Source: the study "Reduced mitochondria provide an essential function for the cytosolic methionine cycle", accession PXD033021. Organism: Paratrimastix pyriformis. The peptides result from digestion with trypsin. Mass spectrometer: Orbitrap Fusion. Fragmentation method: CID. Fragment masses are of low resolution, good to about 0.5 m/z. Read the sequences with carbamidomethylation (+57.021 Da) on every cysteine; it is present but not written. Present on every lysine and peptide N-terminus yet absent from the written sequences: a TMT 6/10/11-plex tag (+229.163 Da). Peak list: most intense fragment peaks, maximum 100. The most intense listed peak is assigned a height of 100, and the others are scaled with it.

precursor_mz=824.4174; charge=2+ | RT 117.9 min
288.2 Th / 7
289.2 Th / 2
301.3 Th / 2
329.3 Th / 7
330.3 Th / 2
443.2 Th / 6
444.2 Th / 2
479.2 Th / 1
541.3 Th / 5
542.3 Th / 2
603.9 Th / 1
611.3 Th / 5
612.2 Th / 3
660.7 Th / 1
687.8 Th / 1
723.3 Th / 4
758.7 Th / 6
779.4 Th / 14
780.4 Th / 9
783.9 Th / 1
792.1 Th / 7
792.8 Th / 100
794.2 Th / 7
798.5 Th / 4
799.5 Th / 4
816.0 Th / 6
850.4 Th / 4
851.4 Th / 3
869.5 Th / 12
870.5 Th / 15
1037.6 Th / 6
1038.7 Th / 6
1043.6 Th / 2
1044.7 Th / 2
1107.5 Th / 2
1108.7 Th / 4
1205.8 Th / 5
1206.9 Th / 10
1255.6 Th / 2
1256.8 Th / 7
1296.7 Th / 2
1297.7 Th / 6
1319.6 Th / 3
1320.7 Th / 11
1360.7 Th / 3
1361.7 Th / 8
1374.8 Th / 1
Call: VPDELM[Oxidation]WEDLR
Conf.: good, 90%
Lower-ranked matches: none
Mods: oxidation on M6
Elemental formula: C70[13C]4H115N16[15N]O23S
Mass error: +1.5 ppm
Share of listed intensity explained: 9%
Backbone bonds with an ion: 3 of 10
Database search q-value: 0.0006
From protein: UDP-glucose 6-dehydrogenase (PAPYR_8989, A0ABQ8U9G9)
Protein positions: 375-385
Protein's organism: Paratrimastix pyriformis
Observed mass: 1646.820 Da
Explained peaks:
288.2	y2
301.3	a1
329.3	b1
541.3	b3
542.3	b3 iso1
1319.6	y10
1360.7	b9